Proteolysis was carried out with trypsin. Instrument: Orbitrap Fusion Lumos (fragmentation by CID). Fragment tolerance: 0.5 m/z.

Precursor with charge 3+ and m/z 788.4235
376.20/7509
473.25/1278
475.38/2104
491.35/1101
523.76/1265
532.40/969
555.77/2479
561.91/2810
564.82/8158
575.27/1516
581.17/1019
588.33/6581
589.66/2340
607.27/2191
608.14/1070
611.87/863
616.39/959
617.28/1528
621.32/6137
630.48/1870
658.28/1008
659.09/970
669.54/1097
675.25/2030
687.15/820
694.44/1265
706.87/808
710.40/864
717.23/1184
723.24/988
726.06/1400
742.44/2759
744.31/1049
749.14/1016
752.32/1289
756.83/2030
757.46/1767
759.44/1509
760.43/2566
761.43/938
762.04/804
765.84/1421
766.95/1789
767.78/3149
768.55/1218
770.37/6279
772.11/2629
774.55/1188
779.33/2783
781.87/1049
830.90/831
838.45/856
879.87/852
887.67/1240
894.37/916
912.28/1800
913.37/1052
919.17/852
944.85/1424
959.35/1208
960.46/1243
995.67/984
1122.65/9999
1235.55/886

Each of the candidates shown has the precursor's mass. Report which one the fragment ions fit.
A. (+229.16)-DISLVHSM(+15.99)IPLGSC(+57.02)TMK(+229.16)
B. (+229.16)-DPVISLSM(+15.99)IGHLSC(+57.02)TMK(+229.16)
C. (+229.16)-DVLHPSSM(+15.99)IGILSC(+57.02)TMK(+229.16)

Candidate A: (+229.16)-DISLVHSM(+15.99)IPLGSC(+57.02)TMK(+229.16).

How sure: 0.99
Ion assignments: 376.20 (y1), 491.35 (b7++), 561.91 (y8++), 564.82 (b8++), 621.32 (b9++), 658.28 (b4), 757.46 (b5), 894.37 (b6 or y6-H2O), 912.28 (y6), 913.37 (y6 iso1), 1122.65 (y8), 1235.55 (y9)